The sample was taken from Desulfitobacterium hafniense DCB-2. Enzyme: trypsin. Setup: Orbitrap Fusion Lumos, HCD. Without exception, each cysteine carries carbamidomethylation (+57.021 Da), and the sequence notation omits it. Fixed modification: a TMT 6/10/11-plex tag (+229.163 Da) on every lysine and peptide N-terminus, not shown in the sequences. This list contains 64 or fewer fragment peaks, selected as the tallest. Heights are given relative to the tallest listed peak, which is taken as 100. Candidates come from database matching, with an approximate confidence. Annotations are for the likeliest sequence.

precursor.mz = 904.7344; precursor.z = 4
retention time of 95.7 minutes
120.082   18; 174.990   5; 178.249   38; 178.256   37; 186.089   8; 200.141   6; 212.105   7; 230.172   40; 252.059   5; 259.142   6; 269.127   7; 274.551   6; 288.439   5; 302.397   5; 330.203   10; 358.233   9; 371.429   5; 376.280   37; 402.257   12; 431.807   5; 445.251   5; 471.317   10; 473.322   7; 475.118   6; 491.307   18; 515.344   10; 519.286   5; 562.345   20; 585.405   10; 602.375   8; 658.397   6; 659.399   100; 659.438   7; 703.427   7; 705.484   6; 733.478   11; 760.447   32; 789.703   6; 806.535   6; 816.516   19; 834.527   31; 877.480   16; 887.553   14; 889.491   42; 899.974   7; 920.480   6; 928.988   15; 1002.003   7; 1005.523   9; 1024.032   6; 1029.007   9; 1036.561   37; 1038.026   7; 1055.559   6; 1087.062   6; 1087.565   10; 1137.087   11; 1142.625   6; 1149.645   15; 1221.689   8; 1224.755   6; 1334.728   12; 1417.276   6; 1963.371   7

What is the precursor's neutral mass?
The neutral mass is 3614.908 Da, from (m/z − 1.00728) × 4.

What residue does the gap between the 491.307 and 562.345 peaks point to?
The distance between the peaks is 71.038, which fits the residue mass of alanine (A), 71.037.

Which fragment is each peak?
{"Imm-F": 120.08, "int AN": 186.09, "tag ion": 230.17, "y4^2+": 330.20, "y1": 376.28, "b2": 402.26, "y2": 491.31, "b3": 515.34, "y3": 562.35, "b4": 602.38, "y4": 659.40, "b5": 703.43, "b6": 760.45, "b7": 889.49, "b15^2+": 899.97, "b17^2+": 1002.00, "y27^3+": 1005.52, "b18-NH3^2+": 1029.01, "b8": 1036.56, "b19^2+": 1087.06, "b19^2+ M+1": 1087.57, "b9": 1149.65, "b11": 1334.73}

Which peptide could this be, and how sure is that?
TALSTGEFIANVNNHGM[+15.9949]AVVGQTANLTPADK (99%)

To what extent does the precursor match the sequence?
We calculate m/z 904.7265, so the error is +8.7 ppm.

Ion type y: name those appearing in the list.
y1, y2, y3, y4 and y27.